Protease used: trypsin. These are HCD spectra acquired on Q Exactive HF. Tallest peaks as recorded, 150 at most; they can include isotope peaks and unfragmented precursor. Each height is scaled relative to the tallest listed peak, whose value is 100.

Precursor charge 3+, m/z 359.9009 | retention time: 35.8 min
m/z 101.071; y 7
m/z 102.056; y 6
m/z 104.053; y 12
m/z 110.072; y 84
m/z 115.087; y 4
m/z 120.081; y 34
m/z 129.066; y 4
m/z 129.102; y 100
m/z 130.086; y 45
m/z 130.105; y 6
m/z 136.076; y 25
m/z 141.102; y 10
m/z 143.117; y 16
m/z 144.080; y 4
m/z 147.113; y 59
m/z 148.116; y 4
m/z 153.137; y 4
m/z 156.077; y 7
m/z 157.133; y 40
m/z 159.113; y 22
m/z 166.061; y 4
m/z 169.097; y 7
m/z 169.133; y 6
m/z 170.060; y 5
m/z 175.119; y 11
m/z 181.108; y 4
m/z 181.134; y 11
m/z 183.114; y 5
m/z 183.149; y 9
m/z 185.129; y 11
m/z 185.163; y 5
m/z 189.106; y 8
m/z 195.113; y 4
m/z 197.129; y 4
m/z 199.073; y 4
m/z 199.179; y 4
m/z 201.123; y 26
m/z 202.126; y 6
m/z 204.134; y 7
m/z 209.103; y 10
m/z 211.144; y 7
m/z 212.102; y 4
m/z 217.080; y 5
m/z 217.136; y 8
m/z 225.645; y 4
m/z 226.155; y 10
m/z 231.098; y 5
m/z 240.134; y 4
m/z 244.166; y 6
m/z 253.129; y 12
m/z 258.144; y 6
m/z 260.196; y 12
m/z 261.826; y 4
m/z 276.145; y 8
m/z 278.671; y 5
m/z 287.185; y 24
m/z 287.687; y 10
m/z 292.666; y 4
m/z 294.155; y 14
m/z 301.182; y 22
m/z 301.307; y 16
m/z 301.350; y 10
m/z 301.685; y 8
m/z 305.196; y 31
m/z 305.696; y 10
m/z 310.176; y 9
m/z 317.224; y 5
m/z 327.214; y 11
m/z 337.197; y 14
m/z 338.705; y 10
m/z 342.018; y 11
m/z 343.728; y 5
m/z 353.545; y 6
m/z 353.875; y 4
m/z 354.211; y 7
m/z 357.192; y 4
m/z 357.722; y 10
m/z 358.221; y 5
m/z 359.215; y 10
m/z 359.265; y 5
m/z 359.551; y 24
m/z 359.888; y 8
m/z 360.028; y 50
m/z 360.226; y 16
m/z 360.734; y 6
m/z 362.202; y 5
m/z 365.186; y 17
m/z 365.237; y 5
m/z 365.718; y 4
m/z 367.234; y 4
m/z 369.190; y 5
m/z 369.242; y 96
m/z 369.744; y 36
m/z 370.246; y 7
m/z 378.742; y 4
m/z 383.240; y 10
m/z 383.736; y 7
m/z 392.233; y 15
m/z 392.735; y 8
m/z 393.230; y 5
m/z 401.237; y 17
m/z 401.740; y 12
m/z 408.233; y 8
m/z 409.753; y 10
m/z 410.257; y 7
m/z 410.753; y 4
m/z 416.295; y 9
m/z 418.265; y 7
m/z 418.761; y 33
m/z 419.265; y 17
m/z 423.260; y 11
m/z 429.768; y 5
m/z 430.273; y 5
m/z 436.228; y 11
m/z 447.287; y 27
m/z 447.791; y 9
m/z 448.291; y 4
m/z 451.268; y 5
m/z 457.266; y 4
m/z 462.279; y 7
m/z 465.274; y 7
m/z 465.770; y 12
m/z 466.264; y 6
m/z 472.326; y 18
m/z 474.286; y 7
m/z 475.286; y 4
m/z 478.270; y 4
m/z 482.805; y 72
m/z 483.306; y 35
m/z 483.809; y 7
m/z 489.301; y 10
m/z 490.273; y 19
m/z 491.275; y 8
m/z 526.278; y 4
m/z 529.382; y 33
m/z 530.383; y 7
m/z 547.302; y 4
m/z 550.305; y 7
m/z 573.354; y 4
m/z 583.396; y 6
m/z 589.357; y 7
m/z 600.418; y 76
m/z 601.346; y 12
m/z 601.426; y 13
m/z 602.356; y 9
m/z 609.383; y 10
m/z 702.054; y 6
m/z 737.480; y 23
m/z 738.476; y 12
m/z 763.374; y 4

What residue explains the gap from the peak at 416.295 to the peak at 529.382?
Gap of 113.087 observed, consistent with residue mass 113.084 for leucine or isoleucine (L/I).

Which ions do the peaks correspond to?
147.11 = y1, 416.30 = y3, 529.38 = y4, 600.42 = y5, 737.48 = y6, 369.24 = y6++, 447.29 = y8++, 482.81 = y9++, 185.13 = b2, 129.10 = y1-H2O, 130.09 = y1-NH3, 583.40 = y5-NH3, 157.13 = a2, 294.16 = internal-GVH, 110.07 = imm. H, 130.11 = y1-H2O M+1, 148.12 = y1 M+1, 369.74 = y6++ M+1, 370.25 = y6++ M+2, 447.79 = y8++ M+1, 448.29 = y8++ M+2, 483.31 = y9++ M+1, 483.81 = y9++ M+2, 530.38 = y4 M+1, 601.43 = y5 M+1

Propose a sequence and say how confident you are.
{"LAGVHALLRK": "fairly high, 95%"}